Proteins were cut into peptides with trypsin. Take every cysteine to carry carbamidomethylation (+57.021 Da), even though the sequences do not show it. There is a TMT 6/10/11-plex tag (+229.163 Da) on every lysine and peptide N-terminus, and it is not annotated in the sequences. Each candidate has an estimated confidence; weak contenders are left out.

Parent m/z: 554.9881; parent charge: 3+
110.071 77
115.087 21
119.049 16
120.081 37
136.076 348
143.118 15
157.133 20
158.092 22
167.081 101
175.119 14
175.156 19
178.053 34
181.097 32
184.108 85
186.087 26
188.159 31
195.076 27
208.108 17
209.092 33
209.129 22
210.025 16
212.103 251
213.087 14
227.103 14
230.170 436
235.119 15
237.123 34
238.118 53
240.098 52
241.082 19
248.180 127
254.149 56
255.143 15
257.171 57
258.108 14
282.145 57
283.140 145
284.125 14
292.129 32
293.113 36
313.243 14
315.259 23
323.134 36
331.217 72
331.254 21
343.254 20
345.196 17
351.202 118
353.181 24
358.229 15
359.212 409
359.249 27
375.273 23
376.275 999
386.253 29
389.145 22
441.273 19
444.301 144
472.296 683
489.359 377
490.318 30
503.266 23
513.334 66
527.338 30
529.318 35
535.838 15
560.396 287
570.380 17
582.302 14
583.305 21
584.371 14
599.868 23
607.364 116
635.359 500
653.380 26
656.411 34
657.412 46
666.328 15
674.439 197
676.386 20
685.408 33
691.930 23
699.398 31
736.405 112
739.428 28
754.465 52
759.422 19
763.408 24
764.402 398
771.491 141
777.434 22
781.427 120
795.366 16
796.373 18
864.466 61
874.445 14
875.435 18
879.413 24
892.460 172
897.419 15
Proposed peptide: EIYEQPNAIK
Confidence: 0.99
Next best: n/a
Chemical formula: C70[13C]8H125N15[15N]2O22 | Share of listed intensity explained: 75% | Cleavages seen: 9 of 9 | Measured neutral mass: 1661.942 Da | Residues whose order the peaks leave open: none
Assignments: 136.076 is Y immonium, 158.092 is internal NA-CO, 184.108 is internal PN-CO, 186.087 is internal NA, 212.103 is internal PN, 230.170 is cleaved tag, 240.098 is internal EQ-H2O, 258.108 is internal EQ, 283.140 is internal PNA, 293.113 is internal YE, 331.217 is a1+, 359.212 is b1+, 359.249 is y1-NH3+, 376.275 is y1+, 386.253 is y5++, 444.301 is a2+, 472.296 is b2+, 489.359 is y2+, 560.396 is y3+, 607.364 is a3+, 635.359 is b3+, 657.412 is y4-NH3+, 674.439 is y4+, 736.405 is a4+, 754.465 is y5-NH3+, 764.402 is b4+, 771.491 is y5+, 864.466 is a5+, 874.445 is b5-H2O+, 875.435 is b5-NH3+, 892.460 is b5+